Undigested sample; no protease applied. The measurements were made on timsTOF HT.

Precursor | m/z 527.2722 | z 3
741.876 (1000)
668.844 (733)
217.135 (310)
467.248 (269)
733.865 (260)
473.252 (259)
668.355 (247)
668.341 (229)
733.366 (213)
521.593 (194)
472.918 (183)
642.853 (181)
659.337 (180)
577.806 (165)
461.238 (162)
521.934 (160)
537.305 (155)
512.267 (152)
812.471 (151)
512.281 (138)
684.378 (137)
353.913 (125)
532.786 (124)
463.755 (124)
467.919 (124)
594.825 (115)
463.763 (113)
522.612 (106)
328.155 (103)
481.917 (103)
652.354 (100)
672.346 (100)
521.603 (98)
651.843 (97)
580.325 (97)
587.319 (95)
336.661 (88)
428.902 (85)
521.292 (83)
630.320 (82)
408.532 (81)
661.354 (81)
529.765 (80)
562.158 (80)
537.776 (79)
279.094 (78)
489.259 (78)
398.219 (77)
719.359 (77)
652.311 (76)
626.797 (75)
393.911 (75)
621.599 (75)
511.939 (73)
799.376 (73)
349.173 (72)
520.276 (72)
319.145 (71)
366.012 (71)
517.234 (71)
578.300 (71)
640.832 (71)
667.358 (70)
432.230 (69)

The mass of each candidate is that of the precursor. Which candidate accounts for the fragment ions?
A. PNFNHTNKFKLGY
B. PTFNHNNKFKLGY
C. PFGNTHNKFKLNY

Select C (PFGNTHNKFKLNY).

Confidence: 0.99
Peaks accounted for: 537.305: y4; 684.378: y5; 812.471: y6; 463.755: y7²⁺; 668.341: y11²⁺; 741.876: y12²⁺; 517.234: b5; 642.853: b11²⁺; 279.094: y2-NH3; 520.276: y4-NH3; 667.358: y5-NH3; 398.219: y6-NH3²⁺; 659.337: y11-H2O²⁺; 733.366: y12-NH3²⁺; 319.145: b6-NH3²⁺; 217.135: a2; 521.593: p-NH3³⁺; 733.865: y12-NH3²⁺ isotope